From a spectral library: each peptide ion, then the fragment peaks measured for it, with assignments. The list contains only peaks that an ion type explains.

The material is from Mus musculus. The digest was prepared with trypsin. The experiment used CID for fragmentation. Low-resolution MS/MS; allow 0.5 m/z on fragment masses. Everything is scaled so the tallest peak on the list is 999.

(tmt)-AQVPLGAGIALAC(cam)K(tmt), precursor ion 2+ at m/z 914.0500
[301.24,54] (b1), [376.25,41] (y1), [401.29,32] (a2), [429.26,287] (b2), [500.31,129] (a3), [528.25,391] (b3),
[529.25,32] (b3 13C), [536.20,89] (y2), [607.21,92] (y3), [650.37,42] (y11 2+), [738.36,84] (b5), [791.29,101] (y5),
[795.26,45] (b6), [866.31,77] (b7), [905.02,213] (precursor-H2O 2+), [923.42,38] (b8), [961.55,128] (y7), [1032.47,43] (y8),
[1036.50,73] (b9), [1089.50,132] (y9), [1220.65,51] (b11), [1291.75,83] (b12), [1299.84,999] (y11), [1398.73,62] (y12),
[1451.62,32] (b13), [1526.68,30] (y13)
Estimated confidence: secure

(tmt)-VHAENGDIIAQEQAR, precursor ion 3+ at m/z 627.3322
[246.21,29] (y2), [374.27,63] (y3), [390.68,24] (b5 2+), [464.72,20] (y8 2+), [476.93,615] (b7 2+), [503.25,120] (y4),
[504.23,27] (y4 13C), [533.50,999] (b8 2+), [590.28,421] (b9 2+), [621.62,220] (precursor-H2O 3+), [631.26,116] (y5), [632.15,37] (y5 13C),
[666.24,25] (b4), [689.57,192] (b11 2+), [702.26,433] (y6), [703.31,155] (y6 13C), [815.28,273] (y7), [816.31,173] (y7 13C)
Estimated confidence: secure